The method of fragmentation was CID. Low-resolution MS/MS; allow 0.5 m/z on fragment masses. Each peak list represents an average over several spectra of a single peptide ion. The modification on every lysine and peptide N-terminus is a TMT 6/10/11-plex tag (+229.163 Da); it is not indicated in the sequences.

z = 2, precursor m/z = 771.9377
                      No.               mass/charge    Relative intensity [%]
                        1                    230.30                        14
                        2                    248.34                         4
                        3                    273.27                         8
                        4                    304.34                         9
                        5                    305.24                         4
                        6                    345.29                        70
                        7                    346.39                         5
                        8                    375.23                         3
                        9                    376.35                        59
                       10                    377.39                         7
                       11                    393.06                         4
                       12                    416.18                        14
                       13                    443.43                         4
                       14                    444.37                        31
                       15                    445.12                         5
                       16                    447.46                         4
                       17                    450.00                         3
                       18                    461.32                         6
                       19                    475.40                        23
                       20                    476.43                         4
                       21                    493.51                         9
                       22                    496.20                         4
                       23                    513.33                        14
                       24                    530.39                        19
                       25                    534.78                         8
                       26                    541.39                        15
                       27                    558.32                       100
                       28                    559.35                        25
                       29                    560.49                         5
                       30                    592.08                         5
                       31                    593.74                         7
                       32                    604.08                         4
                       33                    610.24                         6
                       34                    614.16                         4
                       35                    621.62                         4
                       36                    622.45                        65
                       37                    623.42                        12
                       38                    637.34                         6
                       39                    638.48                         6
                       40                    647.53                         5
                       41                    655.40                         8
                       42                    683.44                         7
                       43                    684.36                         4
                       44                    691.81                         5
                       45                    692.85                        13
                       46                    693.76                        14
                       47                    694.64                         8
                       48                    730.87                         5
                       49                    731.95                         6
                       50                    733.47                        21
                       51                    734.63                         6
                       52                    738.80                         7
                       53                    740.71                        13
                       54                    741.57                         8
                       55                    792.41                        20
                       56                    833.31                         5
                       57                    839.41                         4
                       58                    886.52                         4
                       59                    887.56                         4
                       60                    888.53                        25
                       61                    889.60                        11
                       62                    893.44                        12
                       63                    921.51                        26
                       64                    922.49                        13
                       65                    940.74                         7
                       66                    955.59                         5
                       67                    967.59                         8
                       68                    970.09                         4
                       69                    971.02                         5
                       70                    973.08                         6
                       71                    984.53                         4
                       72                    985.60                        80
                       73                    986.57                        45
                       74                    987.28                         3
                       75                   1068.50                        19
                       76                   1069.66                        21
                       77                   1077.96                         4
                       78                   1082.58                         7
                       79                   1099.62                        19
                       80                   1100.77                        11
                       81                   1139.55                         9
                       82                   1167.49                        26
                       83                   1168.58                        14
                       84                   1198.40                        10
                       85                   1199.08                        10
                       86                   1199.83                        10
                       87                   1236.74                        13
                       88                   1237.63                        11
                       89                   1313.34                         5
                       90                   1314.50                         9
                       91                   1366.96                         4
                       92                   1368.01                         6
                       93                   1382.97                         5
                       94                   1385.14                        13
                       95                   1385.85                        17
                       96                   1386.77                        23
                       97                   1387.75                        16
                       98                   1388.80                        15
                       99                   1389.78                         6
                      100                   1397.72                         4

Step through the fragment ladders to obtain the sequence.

The precursor at m/z 771.9377 with charge 2+ has a neutral mass of 1541.861 Da.

With water plus a proton (19.018) as the starting point, the y ladder from the C-terminus reads:
y1 376.35: +357.33 = K(+229.16)
y2 475.40: +99.05 = V
y3 622.45: +147.05 = F
y5 888.53: +266.08 = possibly C + Y, or E + H (order not shown)
y6 985.60: +97.07 = P
y7 1099.62: +114.02 = N
Subtracting the last y ion from MH+: 443.25 = possibly D + V, or L/I + T, after taking off the terminal +229.16 (order not shown)

Reading the b ions from the N-terminus, with a proton (1.007) as the start:
b1 345.29: +344.28 = D with the terminal +229.16
b2 444.37: +99.08 = V
b3 558.32: +113.95 = N
b4 655.40: +97.08 = P
b5 792.41: +137.01 = H
b6 921.51: +129.10 = E
b7 1068.50: +146.99 = F
b8 1167.49: +98.99 = V
MH+ - H2O - last b ion: 357.37 = K(+229.16)

DVNPHEFVK is the matched peptide, and its calculated mass is 1541.861 Da.

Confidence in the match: 99%
Explained peaks:
- y1+, 376.35
- y2+, 475.40
- y3+, 622.45
- y5+, 888.53
- y6+, 985.60
- y6++, 493.51
- y7+, 1099.62
- b1+, 345.29
- b2+, 444.37
- b3+, 558.32
- b4+, 655.40
- b5+, 792.41
- b6+, 921.51
- b7+, 1068.50
- b8+, 1167.49
- y4-H2O+, 733.47
- y6-H2O+, 967.59
- y7-NH3+, 1082.58
- b4-H2O+, 637.34
- a2+, 416.18
- a3+, 530.39
- b3-NH3+ or y7-H2O++, 541.39
- y1+ isotope, 377.39
- y2+ isotope, 476.43
- b3+ isotope, 559.35
- y3+ isotope, 623.42
- y4-H2O+ isotope, 734.63
- y5+ isotope, 889.60
- b6+ isotope, 922.49
- y6+ isotope, 986.57
- y7+ isotope, 1100.77
- b8+ isotope, 1168.58